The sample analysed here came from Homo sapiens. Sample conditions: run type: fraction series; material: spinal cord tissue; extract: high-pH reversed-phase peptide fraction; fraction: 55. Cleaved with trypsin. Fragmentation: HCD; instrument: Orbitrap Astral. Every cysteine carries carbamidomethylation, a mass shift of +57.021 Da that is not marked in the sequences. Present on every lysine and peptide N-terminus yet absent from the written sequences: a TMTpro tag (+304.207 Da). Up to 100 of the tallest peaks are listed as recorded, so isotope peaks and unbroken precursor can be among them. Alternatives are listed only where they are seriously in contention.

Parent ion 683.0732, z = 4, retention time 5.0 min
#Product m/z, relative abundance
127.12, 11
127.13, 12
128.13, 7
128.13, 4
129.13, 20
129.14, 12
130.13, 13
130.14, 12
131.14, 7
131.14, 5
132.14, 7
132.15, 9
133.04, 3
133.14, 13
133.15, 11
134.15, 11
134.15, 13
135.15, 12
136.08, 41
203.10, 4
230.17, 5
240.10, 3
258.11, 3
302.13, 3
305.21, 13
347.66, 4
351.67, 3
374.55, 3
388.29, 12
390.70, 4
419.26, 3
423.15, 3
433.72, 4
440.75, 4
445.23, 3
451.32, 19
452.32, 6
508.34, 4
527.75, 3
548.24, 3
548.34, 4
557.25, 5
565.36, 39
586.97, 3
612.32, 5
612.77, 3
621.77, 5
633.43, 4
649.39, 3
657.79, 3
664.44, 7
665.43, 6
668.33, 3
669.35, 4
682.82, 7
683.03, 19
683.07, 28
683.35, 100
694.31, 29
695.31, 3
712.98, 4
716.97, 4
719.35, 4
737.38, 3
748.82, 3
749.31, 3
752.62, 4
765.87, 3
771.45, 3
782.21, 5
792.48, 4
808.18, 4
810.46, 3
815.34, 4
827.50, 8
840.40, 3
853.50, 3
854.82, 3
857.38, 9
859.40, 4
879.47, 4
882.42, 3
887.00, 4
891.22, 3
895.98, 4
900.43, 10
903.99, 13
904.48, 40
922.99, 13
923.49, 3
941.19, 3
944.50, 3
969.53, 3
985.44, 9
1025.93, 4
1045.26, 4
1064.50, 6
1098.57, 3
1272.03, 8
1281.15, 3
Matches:
#1 NCDYQQEADNSCIYVNK - 90%
Elemental formula: C102[13C]14H179N27[15N]4O40S2
Precursor error: -3.0 ppm
Matched intensity: 45%
Bonds covered: 8 of 16
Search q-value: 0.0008
Organism: Homo sapiens
Observed mass: 2728.264 Da
Order not shown by the fragments: C2-D3, Q6-I13
Ion assignments: 127.12 [tag reporter]; 127.13 [tag reporter]; 128.13 [tag reporter]; 128.13 [tag reporter]; 129.13 [tag reporter]; 129.14 [tag reporter]; 130.13 [tag reporter]; 130.14 [tag reporter]; 131.14 [tag reporter]; 131.14 [tag reporter]; 132.14 [tag reporter]; 132.15 [tag reporter]; 133.04 [immonium C(cam)]; 133.14 [tag reporter]; 133.15 [tag reporter]; 134.15 [tag reporter]; 134.15 [tag reporter]; 135.15 [tag reporter]; 136.08 [immonium Y]; 305.21 [tag ion]; 419.26 [b1]; 451.32 [y1]; 452.32 [y1 iso1]; 548.34 [y2-NH3]; 565.36 [y2]; 664.44 [y3]; 694.31 [b3]; 695.31 [b3 iso1]; 810.46 [y4-NH3]; 827.50 [y4]; 857.38 [b4]; 985.44 [b5]